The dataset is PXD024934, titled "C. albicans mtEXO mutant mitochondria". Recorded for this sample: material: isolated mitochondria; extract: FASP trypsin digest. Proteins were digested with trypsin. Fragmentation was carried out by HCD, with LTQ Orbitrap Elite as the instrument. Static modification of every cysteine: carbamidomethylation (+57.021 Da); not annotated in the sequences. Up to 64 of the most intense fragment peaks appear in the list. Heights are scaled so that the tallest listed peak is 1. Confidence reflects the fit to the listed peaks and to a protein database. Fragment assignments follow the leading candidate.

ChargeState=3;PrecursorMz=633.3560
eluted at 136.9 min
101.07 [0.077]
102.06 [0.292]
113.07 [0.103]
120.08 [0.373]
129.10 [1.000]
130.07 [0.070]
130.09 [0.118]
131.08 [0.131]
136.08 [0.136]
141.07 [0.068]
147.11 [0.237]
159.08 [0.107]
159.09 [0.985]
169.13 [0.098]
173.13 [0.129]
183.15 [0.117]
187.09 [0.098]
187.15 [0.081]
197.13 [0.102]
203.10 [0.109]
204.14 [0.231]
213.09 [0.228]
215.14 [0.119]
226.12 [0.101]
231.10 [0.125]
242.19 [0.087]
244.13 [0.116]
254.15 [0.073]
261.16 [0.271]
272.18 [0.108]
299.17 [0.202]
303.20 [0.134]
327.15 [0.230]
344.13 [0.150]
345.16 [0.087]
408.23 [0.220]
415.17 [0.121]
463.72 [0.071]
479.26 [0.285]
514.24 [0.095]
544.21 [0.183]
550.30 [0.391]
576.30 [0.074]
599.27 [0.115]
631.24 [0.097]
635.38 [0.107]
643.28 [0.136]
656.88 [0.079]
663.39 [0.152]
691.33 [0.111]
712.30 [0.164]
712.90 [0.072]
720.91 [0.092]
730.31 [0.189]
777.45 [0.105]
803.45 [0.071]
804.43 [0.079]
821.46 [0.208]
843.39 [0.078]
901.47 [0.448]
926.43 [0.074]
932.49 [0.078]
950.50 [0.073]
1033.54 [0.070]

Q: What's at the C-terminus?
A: Residue: lysine (K).

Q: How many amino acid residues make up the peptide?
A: Peptide length = 18 residues.

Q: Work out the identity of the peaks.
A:
101.07	imm. Q
129.10	y1-H2O
130.09	y1-NH3
131.08	a2
141.07	b2-H2O
147.11	y1
159.08	b2
159.09	imm. W
204.14	y2
244.13	y5-H2O++
299.17	LQG internal
303.20	y3
327.15	b3-H2O
345.16	b3
576.30	y6
599.27	PIDASD internal
656.88	y13++
691.33	y7
720.91	y14++
777.45	y15++
901.47	y9

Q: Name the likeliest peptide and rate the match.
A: GTWLQGLLKPIDASDVGK
Probability: 99%
Looks chimeric with: VPDMAESITEGTLAAFNK (3+), giving b2 197.13, y2 261.16, y3 408.23, y4 479.26, b5 514.24, y5 550.30, b6 643.28, y6 663.39, b7 730.31, y8 821.46, b8 843.39, y9 950.50